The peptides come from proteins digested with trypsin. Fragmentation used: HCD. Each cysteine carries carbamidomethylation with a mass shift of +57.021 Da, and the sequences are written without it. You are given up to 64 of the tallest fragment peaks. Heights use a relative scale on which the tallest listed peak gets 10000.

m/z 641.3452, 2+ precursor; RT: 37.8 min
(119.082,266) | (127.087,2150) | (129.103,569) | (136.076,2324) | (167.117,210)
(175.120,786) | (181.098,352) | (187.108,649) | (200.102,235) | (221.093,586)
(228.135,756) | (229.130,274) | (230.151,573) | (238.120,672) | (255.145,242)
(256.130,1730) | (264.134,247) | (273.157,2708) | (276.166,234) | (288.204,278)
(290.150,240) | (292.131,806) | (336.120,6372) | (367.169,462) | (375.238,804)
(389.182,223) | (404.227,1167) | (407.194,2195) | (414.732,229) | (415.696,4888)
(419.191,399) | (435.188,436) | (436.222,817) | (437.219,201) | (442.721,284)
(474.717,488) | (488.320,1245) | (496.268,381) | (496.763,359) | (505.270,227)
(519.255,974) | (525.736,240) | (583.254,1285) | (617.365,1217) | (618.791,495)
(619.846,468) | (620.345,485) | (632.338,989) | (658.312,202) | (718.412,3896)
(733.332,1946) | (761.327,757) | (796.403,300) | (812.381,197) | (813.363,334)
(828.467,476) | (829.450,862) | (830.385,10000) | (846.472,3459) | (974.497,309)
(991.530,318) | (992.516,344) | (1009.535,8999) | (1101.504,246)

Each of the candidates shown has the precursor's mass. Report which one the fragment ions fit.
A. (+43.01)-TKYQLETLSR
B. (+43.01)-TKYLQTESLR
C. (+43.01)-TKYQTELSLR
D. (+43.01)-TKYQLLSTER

Option C.

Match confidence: almost certain, 98%
Fragment matches: 136.076: imm. Y | 175.120: y1+ | 255.145: b2-H2O+ | 256.130: b2-NH3+ | 264.134: internal YQ-CO | 273.157: b2+ | 288.204: y2+ | 292.131: internal YQ | 375.238: y3+ | 414.732: y7-H2O++ | 419.191: b3-NH3+ | 436.222: b3+ | 488.320: y4+ | 496.268: y8-H2O++ | 496.763: y8-NH3++ | 505.270: y8++ | 617.365: y5+ | 632.338: parent-H2O++ | 718.412: y6+ | 828.467: y7-H2O+ | 829.450: y7-NH3+ | 846.472: y7+ | 991.530: y8-H2O+ | 992.516: y8-NH3+ | 1009.535: y8+